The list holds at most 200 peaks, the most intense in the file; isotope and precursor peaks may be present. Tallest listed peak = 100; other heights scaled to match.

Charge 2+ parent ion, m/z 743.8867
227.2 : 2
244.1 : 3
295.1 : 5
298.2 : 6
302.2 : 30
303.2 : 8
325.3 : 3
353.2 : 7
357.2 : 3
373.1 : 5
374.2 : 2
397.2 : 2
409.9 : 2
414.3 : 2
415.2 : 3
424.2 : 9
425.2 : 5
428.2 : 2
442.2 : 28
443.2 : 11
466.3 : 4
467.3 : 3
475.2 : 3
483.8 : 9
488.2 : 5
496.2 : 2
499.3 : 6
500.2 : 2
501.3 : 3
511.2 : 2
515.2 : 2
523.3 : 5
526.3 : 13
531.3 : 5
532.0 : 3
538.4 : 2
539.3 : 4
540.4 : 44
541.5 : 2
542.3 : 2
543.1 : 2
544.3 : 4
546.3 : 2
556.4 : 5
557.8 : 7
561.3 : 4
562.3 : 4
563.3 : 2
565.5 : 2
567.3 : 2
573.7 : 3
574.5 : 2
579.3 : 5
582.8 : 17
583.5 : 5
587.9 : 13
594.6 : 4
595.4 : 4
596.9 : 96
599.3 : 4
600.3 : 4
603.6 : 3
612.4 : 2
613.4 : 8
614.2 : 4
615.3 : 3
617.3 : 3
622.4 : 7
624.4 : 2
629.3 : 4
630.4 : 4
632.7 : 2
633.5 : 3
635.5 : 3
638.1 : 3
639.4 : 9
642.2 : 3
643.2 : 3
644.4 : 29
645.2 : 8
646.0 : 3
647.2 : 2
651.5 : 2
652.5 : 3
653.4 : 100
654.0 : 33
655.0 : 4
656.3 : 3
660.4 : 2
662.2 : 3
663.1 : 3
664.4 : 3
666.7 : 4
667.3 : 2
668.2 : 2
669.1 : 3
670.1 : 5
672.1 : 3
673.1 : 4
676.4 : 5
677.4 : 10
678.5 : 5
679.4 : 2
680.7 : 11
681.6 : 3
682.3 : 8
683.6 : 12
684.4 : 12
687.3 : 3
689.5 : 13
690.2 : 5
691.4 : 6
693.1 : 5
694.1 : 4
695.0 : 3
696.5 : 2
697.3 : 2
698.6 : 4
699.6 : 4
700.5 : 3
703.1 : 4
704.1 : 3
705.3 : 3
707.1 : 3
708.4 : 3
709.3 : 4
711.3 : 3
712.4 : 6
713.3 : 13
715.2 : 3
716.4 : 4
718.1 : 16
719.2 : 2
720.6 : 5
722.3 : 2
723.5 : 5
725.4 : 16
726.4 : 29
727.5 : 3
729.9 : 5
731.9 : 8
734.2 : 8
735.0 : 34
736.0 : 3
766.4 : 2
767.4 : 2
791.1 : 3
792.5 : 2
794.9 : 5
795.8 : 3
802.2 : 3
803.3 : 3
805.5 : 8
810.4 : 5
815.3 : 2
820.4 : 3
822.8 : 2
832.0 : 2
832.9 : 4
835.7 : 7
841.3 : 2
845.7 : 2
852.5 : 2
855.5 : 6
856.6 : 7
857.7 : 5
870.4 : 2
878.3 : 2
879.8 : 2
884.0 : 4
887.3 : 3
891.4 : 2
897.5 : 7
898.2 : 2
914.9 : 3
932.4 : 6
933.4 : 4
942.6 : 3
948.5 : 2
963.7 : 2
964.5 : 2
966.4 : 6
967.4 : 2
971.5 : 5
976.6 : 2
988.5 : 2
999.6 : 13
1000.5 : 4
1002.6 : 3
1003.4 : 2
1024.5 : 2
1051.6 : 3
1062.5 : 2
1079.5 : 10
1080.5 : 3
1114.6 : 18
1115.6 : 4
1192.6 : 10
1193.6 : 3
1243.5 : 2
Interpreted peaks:
y2 +LY: 295.1
y5 +RII: 677.4
y6 +Q: 805.5
y7 +H: 942.6
y8 +G: 999.6
y9 +D: 1114.6
b3 +SGV: 244.1
b4 +E: 373.1
b5 +D: 488.2
b7 +GH: 682.3
b9 +QR: 966.4
b9++: 483.8
b10 +I: 1079.5
b10++: 540.4
b11 +I: 1192.6
b11++: 596.9
b12++ +L: 653.4
b10-NH3: 1062.5
prec-H2O++: 735.0
y5 M+1: 678.5
b9 M+1: 967.4
y8 M+1: 1000.5
b10 M+1: 1080.5
y9 M+1: 1115.6
b11 M+1: 1193.6
ID: SGVEDGHQRIILY
Posterior probability: 0.99
Modified residues: none | Formula: C65H103N19O21 | Calculated monoisotopic mass: 1485.7576 Da | Intensity explained: 32% | Bond coverage: 10 of 12 | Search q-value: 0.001 | Protein: Collagen alpha-1(XV) chain (COL15A1, P39059) | Location: 125-137 | Species: Homo sapiens | Neutral mass: 1485.759 Da | Order not shown by the fragments: S1-V3

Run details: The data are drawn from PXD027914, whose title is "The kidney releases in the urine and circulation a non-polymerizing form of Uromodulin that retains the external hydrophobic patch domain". Material from Homo sapiens was analysed. Sample conditions: method: Orbitrap Fusion Lumos, chymotrypsin digest, CID. Proteolysis was carried out with chymotrypsin. Note that fragmentation was by CID. Low-resolution MS/MS; allow 0.5 m/z on fragment masses.